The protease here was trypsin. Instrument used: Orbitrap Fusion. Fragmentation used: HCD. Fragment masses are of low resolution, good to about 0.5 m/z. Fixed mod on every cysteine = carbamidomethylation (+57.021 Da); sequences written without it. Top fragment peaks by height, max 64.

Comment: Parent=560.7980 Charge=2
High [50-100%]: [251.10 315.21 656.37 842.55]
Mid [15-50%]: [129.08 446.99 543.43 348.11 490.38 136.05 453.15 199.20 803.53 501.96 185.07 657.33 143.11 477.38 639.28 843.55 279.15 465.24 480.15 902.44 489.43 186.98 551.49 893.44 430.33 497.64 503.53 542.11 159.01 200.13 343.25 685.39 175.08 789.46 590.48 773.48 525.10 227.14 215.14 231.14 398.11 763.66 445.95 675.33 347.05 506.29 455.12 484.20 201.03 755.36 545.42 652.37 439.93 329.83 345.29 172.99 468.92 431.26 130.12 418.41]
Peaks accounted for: 315.21 is y3+; 430.33 is y4+; 543.43 is y5+; 656.37 is y6+; 755.36 is y7+; 842.55 is y8+; 503.53 is y9++; 279.15 is b2+; 465.24 is b4+; 129.08 is y1-H2O+; 348.11 is b3-H2O+; 251.10 is a2+; 136.05 is immonium Y; 843.55 is y8+ isotope
Top candidate: DYSVLLDPAK
Assignment confidence: 99%
Not ruled out: none
Formula: C51H81N11O17; Explained intensity: 33%; Bonds covered: 7 of 9; Residues the ladder does not order: P8-K10